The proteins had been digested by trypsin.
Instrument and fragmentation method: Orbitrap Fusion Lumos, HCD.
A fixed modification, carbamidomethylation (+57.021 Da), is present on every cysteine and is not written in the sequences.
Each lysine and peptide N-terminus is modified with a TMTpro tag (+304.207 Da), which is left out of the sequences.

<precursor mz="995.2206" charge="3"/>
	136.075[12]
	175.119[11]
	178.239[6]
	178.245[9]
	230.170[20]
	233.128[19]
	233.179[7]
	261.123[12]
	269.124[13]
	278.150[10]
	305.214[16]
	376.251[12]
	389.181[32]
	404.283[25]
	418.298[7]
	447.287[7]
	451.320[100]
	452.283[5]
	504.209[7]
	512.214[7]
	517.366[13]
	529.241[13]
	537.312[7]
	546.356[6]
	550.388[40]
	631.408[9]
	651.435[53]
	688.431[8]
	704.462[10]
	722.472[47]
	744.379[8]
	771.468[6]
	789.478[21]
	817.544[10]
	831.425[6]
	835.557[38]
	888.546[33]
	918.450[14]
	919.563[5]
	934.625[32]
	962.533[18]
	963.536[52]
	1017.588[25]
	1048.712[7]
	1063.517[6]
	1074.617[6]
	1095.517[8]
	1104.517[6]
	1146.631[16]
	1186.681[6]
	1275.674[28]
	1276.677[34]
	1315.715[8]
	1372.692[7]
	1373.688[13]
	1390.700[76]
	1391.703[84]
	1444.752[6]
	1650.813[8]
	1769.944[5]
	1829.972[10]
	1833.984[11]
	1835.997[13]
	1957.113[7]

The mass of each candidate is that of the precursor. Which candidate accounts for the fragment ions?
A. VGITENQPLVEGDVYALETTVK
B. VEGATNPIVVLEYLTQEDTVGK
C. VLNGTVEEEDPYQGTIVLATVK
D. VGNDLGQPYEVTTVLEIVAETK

Option: C; peptide: VLNGTVEEEDPYQGTIVLATVK. Totals of matched b and y ions: 4 for A, 2 for B, 17 for C and 2 for D.

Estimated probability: 0.99
Marked peaks:
ion	m/z
y1	451.320
y2	550.388
y3	651.435
y4	722.472
y5	835.557
y6	934.625
b1	404.283
b2	517.366
b3	631.408
b4	688.431
b5	789.478
b6	888.546
b7	1017.588
b8	1146.631
b9	1275.674
b10	1390.700
b12	1650.813
y4-H2O	704.462
y5-H2O	817.544
b5-H2O	771.468
b10-H2O	1372.692
int. PY-CO	233.128
int. PY	261.123
int. PYQ	389.181
int. DPYQ	504.209
imm. Y	136.075
tag ion	305.214
b9 isotope	1276.677
b10 isotope	1391.703